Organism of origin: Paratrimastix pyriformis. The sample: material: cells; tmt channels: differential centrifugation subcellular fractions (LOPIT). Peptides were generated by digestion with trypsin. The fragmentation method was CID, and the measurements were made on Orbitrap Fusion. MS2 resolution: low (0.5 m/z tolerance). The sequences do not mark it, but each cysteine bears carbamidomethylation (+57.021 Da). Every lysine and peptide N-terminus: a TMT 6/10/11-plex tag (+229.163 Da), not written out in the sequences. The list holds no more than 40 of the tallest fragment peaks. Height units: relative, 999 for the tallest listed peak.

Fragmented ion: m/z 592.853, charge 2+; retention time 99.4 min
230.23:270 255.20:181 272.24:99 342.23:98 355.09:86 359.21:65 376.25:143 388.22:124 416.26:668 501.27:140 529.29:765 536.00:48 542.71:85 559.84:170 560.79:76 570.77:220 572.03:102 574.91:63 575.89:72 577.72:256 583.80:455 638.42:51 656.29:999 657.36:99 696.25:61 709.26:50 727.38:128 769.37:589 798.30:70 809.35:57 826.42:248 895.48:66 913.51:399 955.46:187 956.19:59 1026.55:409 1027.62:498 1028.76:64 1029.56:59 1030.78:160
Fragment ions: 272.24 y_2, 359.21 y_3, 656.29 y_6, 769.37 y_7, 416.26 b_1, 529.29 b_2, 727.38 b_4, 826.42 b_5, 913.51 b_6, 255.20 y_2-NH3, 342.23 y_3-NH3, 638.42 y_6-H2O, 376.25 y_7-H2O++, 709.26 b_4-H2O, 895.48 b_6-H2O, 388.22 a_1, 501.27 a_2, 583.80 precursor-H2O++, 657.36 y_6 iso1
Possible sequences:
  WLPTVSPR (confidence 99%)
Modified residues: only the fixed ones
Chemical formula: C53[13C]4H90N13[15N]O13
Monoisotopic mass: 1183.6916 Da
Matched intensity: 64%
Cleavages seen: 5 of 7
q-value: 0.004
Protein match: Mannosyltransferase (PAPYR_8194, A0ABQ8UB77)
Observed mass: 1183.691 Da
Specificity: one end was not made by the enzyme
Order not fixed by the main ion series: P3-T4, P7-R8